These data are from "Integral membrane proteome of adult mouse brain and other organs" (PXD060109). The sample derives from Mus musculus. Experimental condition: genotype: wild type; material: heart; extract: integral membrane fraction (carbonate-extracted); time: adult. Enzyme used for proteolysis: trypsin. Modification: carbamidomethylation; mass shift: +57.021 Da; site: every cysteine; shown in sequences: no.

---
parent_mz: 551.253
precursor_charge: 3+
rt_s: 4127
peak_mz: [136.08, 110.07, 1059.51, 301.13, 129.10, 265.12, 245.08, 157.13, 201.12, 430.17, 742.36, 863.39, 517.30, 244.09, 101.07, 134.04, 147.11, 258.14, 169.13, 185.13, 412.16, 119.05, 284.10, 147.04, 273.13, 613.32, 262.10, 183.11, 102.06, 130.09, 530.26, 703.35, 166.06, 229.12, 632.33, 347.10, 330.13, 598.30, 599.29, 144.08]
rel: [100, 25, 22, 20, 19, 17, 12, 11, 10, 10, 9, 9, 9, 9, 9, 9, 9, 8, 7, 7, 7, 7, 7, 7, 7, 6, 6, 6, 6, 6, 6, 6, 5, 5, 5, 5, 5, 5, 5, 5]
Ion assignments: {"147.11": "y1", "517.30": "y4", "632.33": "y5", "703.35": "y6", "863.39": "y7", "1059.51": "y9", "530.26": "y9^2", "129.10": "y1-H2O", "130.09": "y1-NH3", "258.14": "y2-H2O", "265.12": "a2", "201.12": "int. DL-CO", "229.12": "int. DL", "273.13": "int. YH-CO", "301.13": "int. YH", "347.10": "int. CAD", "412.16": "int. EYH-H2O", "430.17": "int. EYH", "101.07": "immonium Q", "102.06": "immonium E", "110.07": "immonium H", "136.08": "immonium Y"}
Putative IDs:
1. YEYHPVCADLQT[Formyl]K (probable, 90%)
Formula: C73H106N18O24S
Calculated monoisotopic mass: 1650.7348 Da
Matched intensity: 72%
Bonds covered: 6 of 12
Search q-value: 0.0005
Neutral mass: 1650.737 Da